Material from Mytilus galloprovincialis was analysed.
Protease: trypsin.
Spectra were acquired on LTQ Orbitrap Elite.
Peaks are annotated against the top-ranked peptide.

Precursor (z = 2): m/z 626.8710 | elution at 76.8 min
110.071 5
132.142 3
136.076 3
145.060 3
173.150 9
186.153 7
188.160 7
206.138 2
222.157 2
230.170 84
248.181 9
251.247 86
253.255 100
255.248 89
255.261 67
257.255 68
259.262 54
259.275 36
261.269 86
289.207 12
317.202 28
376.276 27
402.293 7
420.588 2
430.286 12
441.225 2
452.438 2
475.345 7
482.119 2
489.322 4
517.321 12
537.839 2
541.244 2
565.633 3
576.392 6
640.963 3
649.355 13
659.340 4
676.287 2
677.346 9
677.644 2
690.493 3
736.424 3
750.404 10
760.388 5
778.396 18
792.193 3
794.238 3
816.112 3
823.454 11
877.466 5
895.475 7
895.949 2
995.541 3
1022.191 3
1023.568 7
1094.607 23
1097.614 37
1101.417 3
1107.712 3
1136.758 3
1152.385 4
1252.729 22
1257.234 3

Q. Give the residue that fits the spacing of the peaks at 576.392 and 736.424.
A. That is a gap of 160.032, so it matches cysteine (C) with carbamidomethylation (residue mass 160.031).

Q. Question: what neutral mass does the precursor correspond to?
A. Multiplying (m/z − 1.00728) by 2 gives a neutral mass of 1251.727 Da.

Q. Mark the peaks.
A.
376.276 y1+ +K(+229.16)
475.345 y2+ +V
576.392 y3+ +T
736.424 y4+ +C(+57.02)
823.454 y5+ +S
317.202 b1+ +(+229.16)-S
430.286 b2+ +L
517.321 b3+ +S
677.346 b4+ +C(+57.02)
778.396 b5+ +T
877.466 b6+ +V
659.340 b4-H2O+
760.388 b5-H2O+
289.207 a1+
402.293 a2+
489.322 a3+
649.355 a4+
750.404 a5+
1252.729 prec+
230.170 intact tag

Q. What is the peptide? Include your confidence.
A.
1. (+229.16)-SLSC(+57.02)TVK(+229.16) (99%)

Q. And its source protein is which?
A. Suppressor of G2 allele of SKP1 (MGAL_10B030824, A0A8B6CGZ7), residues 215 to 221.